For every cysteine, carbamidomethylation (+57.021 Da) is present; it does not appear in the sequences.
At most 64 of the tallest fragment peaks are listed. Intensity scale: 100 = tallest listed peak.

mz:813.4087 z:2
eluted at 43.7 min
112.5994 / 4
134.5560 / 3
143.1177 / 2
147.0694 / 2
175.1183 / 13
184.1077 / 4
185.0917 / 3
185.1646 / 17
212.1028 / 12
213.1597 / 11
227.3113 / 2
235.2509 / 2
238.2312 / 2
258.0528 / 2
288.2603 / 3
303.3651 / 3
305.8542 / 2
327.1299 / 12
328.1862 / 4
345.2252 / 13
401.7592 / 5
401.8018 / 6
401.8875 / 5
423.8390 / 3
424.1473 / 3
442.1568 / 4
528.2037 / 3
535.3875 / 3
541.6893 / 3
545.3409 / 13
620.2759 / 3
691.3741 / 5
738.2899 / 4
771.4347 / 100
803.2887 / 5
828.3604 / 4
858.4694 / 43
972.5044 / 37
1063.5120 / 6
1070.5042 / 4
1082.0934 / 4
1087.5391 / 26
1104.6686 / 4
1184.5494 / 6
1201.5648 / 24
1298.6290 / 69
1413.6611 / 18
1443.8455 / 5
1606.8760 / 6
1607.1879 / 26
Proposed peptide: VLDPNDNSPETVGIR 0.99
Modifications: none
Formula: C68H112N20O26
Precursor error: -1.7 ppm
Backbone bonds with an ion: 10 of 14
Source protein: Catechol-O-methyltransferase domain containing 1 (A0A5K4F3Z0)
Position in protein: 188-202
Species: Schistosoma mansoni
Matched peaks:
* 175.1183 = y(1)
* 184.1077 = internal PN-CO
* 185.0917 = internal SP
* 185.1646 = a(2)
* 212.1028 = internal PN
* 213.1597 = b(2)
* 327.1299 = internal DPN
* 328.1862 = b(3)
* 345.2252 = y(3)
* 442.1568 = internal DPND
* 528.2037 = internal PNDNS
* 545.3409 = y(5)
* 771.4347 = y(7)
* 858.4694 = y(8)
* 972.5044 = y(9)
* 1070.5042 = y(10)-NH3
* 1087.5391 = y(10)
* 1184.5494 = y(11)-NH3
* 1201.5648 = y(11)
* 1298.6290 = y(12)
* 1413.6611 = y(13)

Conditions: The origin of the sample is Schistosoma mansoni. Sample conditions: material: esophageal fragment of adult worm; time: adult, 45 days after mouse infection. The protein sample was treated with trypsin for digestion. For these measurements the instrument was Q Exactive HF.